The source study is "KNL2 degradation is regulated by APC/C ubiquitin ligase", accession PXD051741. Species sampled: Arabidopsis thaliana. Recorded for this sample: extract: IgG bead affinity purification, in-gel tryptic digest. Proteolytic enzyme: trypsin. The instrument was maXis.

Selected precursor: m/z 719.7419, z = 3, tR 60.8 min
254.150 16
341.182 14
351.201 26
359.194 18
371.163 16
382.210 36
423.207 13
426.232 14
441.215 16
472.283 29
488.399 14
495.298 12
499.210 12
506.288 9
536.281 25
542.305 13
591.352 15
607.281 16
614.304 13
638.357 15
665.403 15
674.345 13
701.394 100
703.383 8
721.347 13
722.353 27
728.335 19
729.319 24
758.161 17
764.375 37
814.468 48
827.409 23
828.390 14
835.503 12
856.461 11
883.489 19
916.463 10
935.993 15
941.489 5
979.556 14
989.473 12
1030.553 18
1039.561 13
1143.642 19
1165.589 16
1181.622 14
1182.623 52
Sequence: SSALLTVQTLLSELPSLQTR (prob. 0.90)
Mods: none; Chemical formula: C94H165N25O32; Precursor error: -0.6 ppm; Matched intensity: 33%; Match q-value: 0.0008; From protein: Sorting nexin 2A (SNX2A, Q8L5Z7); Position in protein: 464-483; Residues whose order the peaks leave open: S1-L4, T6-L10, S12-E13, P15-R20
Annotated peaks: 341.182 is b4-H2O; 351.201 is y6²⁺; 359.194 is b4; 426.232 is int(PSLQ); 472.283 is b5; 701.394 is y6; 814.468 is y7; 883.489 is b9-H2O; 1030.553 is y9; 1143.642 is y10